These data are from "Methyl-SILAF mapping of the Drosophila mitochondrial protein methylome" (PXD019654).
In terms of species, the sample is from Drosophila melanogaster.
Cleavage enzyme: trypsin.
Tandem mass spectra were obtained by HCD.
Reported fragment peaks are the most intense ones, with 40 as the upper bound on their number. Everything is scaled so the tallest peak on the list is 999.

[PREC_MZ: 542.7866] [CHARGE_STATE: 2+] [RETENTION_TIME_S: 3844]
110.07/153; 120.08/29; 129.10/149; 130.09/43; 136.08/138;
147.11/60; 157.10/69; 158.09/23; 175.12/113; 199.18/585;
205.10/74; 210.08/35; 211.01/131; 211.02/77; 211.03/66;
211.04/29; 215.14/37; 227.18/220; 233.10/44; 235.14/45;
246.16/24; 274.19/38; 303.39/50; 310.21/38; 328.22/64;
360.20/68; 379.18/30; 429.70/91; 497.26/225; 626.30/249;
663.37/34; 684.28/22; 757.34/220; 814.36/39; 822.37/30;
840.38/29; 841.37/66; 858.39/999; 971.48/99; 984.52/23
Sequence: IITMEHNAR
Conf.: firm
Chemical formula: C45H77N15O14S
Precursor error: +8.4 ppm
Explained intensity: 76%
Cleavages seen: 8 of 8
Observed mass: 1083.559 Da
Specificity: one end was not made by the enzyme
Order not shown by the fragments: none
Peak assignments: Imm-H (110.07); y1-17 (158.09); y1 (175.12); a2 (199.18); internal TM-28 (205.10); internal IT (215.14); b2 (227.18); internal TM (233.10); y2 (246.16); b3-18 (310.21); b3 (328.22); y3 (360.20); y6^2+ (379.18); y7^2+ (429.70); y4 (497.26); y5 (626.30); y6 (757.34); y7-18 (840.38); y7-17 (841.37); y7 (858.39); y8 (971.48)